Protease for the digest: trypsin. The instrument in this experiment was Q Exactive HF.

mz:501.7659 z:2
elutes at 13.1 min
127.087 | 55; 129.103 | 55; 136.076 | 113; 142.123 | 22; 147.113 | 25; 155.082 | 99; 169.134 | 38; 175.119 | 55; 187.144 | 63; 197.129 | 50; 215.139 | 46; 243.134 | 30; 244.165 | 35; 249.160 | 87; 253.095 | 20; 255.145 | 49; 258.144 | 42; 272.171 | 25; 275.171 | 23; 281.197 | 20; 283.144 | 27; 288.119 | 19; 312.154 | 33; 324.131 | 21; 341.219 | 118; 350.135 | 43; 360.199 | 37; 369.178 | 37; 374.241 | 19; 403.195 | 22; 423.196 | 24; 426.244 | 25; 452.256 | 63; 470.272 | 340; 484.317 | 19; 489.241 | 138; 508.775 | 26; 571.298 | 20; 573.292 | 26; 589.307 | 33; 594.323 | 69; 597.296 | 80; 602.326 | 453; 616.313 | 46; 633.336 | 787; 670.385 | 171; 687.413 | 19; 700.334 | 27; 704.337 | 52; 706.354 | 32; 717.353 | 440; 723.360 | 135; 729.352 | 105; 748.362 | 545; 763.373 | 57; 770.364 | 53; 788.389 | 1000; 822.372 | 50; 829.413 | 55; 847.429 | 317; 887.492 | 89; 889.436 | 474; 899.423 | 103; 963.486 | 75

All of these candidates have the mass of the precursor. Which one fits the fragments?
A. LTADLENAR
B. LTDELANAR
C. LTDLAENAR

(A)

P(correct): 0.99
Annotated peaks:
175.119: y1
187.144: a2
197.129: b2-H2O
215.139: b2
288.119: internal TAD
360.199: y3
489.241: y4
602.326: y5
717.353: y6
788.389: y7
889.436: y8